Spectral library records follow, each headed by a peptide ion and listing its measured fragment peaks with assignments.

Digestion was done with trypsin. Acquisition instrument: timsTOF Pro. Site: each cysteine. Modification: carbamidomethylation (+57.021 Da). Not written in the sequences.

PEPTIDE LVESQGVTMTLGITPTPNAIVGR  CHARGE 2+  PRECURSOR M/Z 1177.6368
- 96.564 (1);
- 232.136 (1) y2;
- 388.137 (1);
- 444.290 (2) y4;
- 452.200 (1);
- 483.217 (1);
- 505.219 (2);
- 539.276 (2) b5-H2O;
- 557.283 (2) b5;
- 558.295 (1);
- 602.364 (1);
- 614.313 (1) b6;
- 657.261 (1);
- 686.396 (2);
- 695.373 (1) b7-H2O;
- 713.378 (10) b7;
- 726.422 (4) y7;
- 747.400 (1);
- 762.316 (1);
- 771.369 (1);
- 780.385 (1);
- 786.309 (4);
- 793.406 (1);
- 811.386 (2);
- 814.279 (2);
- 814.434 (3) b8;
- 814.507 (1);
- 899.997 (1);
- 906.912 (2);
- 924.523 (16) y9;
- 924.562 (1);
- 941.451 (1);
- 945.466 (5) b9;
- 962.976 (2);
- 975.492 (2);
- 988.898 (1);
- 1007.055 (2) y20 2+;
- 1008.042 (1);
- 1025.568 (20) y10;
- 1025.775 (1);
- 1029.475 (1);
- 1029.503 (2) b10-NH3;
- 1047.528 (3);
- 1071.558 (2) y21 2+;
- 1103.064 (1);
- 1122.505 (2);
- 1138.662 (4) y11;
- 1141.590 (1) b11-H2O;
- 1146.454 (1);
- 1159.605 (6) b11;
- 1168.520 (2);
- 1169.578 (1);
- 1170.580 (2);
- 1195.679 (3) y12;
- 1195.749 (1);
- 1329.715 (1) b13;
- 1432.747 (2);
- 1642.920 (1);
- 2319.048 (6);
- 2337.245 (11);
- 2353.038 (31);
- 2354.265 (100) precursor;
- 2355.119 (58);
- 2356.021 (9)
Probability correct: 99%

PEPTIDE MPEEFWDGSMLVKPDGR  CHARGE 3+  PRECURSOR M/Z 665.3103
- 259.092 (10) EE internal;
- 323.014 (7);
- 347.169 (7) y3;
- 356.141 (26);
- 386.190 (8);
- 392.733 (11) y7 2+;
- 434.172 (6);
- 436.263 (6);
- 444.219 (69) y4;
- 456.318 (7);
- 475.214 (14);
- 489.189 (8);
- 530.284 (14) y10 2+;
- 558.261 (6);
- 564.238 (6);
- 572.312 (100) y5;
- 587.227 (9);
- 587.790 (13) y11 2+;
- 605.257 (15);
- 605.621 (6);
- 609.953 (6);
- 615.952 (6);
- 621.626 (52) y16 3+;
- 634.248 (8) b5;
- 661.297 (13);
- 671.379 (79) y6;
- 671.839 (7) y12-H2O 2+;
- 672.334 (10) y12-NH3 2+;
- 672.404 (8);
- 677.260 (9);
- 680.828 (13) y12 2+;
- 681.340 (16);
- 689.289 (12) PEEFW internal;
- 704.265 (11);
- 708.282 (6);
- 784.466 (36) y7;
- 804.308 (21);
- 810.379 (9) y14-NH3 2+;
- 820.335 (14) b6;
- 820.402 (7);
- 848.559 (13);
- 862.336 (6);
- 915.513 (8) y8;
- 935.366 (7) b7;
- 936.431 (6);
- 948.370 (11);
- 1002.535 (7) y9;
- 1004.410 (13);
- 1059.554 (12) y10;
- 1061.394 (30) b9-H2O;
- 1061.563 (7);
- 1079.407 (25) b9;
- 1129.539 (9);
- 1174.587 (28) y11;
- 1175.571 (10);
- 1243.802 (7);
- 1360.681 (15) y12;
- 1436.935 (8);
- 1491.283 (6);
- 1507.724 (50);
- 1507.738 (7) y13;
- 1510.358 (9);
- 1636.775 (29) y14;
- 1765.810 (25) y15
Probability correct: 99%